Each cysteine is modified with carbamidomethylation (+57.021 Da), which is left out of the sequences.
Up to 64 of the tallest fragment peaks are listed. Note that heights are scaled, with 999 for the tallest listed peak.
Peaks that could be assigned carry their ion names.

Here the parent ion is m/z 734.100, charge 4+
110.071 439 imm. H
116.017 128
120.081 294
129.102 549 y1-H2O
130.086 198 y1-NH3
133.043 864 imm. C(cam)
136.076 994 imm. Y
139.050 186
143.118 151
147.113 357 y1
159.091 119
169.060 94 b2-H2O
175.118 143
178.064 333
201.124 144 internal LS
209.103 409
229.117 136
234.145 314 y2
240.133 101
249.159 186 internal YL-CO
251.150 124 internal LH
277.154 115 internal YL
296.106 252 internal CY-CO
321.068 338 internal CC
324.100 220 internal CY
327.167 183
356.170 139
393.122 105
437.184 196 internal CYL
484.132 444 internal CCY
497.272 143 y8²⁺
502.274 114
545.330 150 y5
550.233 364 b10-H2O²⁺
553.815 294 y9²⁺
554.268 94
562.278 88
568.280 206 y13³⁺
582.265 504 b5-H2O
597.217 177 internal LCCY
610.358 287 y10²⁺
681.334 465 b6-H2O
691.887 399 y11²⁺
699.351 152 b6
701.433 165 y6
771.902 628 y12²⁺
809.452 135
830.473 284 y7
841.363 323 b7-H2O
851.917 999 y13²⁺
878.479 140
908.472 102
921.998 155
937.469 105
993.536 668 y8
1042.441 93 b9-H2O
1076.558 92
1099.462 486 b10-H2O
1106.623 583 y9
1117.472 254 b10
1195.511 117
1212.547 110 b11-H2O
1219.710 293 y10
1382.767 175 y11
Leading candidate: EGYLHVCSNGLCCYLLYERPTLSK picked at isotope +1
Chance of being right: 0.90
Monoisotopic mass: 2931.3718 Da
Intensity explained: 80%
Backbone bonds with an ion: 13 of 23
From protein: Biotinidase (BTD, P43251)
Position in protein: 412-435
Organism: Homo sapiens
Measured neutral mass: 2932.371 Da (M+1 peak)
Residues whose order the peaks leave open: E1-V6, C7-G10, P20-L22

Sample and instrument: The sample was prepared from Homo sapiens. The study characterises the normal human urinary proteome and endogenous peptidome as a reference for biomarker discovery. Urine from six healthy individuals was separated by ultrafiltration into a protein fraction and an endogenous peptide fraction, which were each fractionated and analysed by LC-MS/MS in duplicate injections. Conditions of this sample: material: urine; clinical group: healthy; extract: protein fraction (ultrafiltration retentate, digested); fraction: fraction 7-9; method: LC-MS/MS, Q Exactive. Frag. method: HCD.